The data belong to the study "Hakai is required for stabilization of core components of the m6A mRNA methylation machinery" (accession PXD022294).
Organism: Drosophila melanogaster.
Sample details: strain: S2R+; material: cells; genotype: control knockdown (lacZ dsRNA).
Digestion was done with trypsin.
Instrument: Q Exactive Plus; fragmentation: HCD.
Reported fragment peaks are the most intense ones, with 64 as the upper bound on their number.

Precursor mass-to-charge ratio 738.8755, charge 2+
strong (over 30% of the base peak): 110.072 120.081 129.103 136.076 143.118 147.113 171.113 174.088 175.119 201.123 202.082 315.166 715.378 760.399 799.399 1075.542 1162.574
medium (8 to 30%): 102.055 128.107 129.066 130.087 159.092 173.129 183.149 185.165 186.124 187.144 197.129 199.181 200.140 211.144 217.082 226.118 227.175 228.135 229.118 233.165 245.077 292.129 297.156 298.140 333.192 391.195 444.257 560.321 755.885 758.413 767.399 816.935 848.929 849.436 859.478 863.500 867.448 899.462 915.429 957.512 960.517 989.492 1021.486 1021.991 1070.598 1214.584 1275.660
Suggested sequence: NSLSDTVAENLWK, probable
Modifications: none; Elemental formula: C64H101N17O23; Precursor error: +7.3 ppm; Bond coverage: 8 of 12; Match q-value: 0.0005; Neutral mass: 1475.736 Da; Order not shown by the fragments: N1-S2, T6-V7, A8-E9, N10-L11
Peak labels: 102.055 Imm-E; 129.103 y1-H2O+; 130.087 y1-NH3+; 147.113 y1+; 159.092 Imm-W; 174.088 a2+; 202.082 b2+; 297.156 b3-H2O+; 298.140 b3-NH3+; 315.166 b3+; 333.192 y2+; 560.321 y4+; 760.399 y6+; 960.517 y8+; 1075.542 y9+; 1162.574 y10+; 1275.660 y11+